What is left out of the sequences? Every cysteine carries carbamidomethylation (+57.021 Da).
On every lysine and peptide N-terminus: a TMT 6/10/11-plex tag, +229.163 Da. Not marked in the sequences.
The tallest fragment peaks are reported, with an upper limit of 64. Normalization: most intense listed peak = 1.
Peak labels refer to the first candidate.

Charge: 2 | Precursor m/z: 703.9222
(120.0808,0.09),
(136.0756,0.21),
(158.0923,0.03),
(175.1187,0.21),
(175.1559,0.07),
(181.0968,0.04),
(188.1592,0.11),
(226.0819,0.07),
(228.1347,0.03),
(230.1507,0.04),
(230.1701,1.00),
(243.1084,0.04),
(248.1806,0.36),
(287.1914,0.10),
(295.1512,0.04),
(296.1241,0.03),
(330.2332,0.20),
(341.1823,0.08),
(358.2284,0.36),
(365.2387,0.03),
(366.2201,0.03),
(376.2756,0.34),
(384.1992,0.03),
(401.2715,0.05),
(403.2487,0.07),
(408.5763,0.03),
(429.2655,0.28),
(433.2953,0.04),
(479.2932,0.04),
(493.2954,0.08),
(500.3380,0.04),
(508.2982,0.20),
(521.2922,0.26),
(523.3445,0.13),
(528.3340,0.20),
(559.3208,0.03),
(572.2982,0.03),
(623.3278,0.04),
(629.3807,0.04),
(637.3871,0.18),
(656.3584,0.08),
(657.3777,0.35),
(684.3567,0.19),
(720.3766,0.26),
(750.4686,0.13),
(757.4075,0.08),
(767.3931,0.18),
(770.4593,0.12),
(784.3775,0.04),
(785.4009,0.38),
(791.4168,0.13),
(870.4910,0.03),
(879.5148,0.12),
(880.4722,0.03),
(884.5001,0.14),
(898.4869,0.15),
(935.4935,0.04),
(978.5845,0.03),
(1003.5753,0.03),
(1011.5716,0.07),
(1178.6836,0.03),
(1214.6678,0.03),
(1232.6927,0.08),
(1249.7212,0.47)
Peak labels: 376.2756 (y1); 523.3445 (y2); 637.3871 (y3); 750.4686 (y4); 879.5148 (y5); 978.5845 (y6); 287.1914 (b1); 358.2284 (b2); 429.2655 (b3); 528.3340 (b4); 657.3777 (b5); 770.4593 (b6); 884.5001 (b7); 330.2332 (a2); 401.2715 (a3); 500.3380 (a4); 629.3807 (a5); 120.0808 (immonium F); 230.1701 (whole tag)
Putative IDs:
- GAAVEINFK (99%)
Intensity explained: 46% | Cleavages seen: 8 of 8 | Source protein: UDP-glucuronosyltransferase 2A3 (UGT2A3, Q6UWM9) | Residues: 408-416 | Species: Homo sapiens | Neutral mass: 1405.830 Da | Order taken from the database: none

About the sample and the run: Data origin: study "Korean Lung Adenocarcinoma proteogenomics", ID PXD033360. Sampled organism(s): Homo sapiens. Sample conditions: material: lung tissue; clinical group: never-smoker lung adenocarcinoma without EGFR or ALK alteration; extract: tryptic peptides, high-pH reversed-phase fraction, global proteome; fraction: 6. The digesting enzyme was trypsin. The instrument in this experiment was Q Exactive; ions were fragmented by HCD.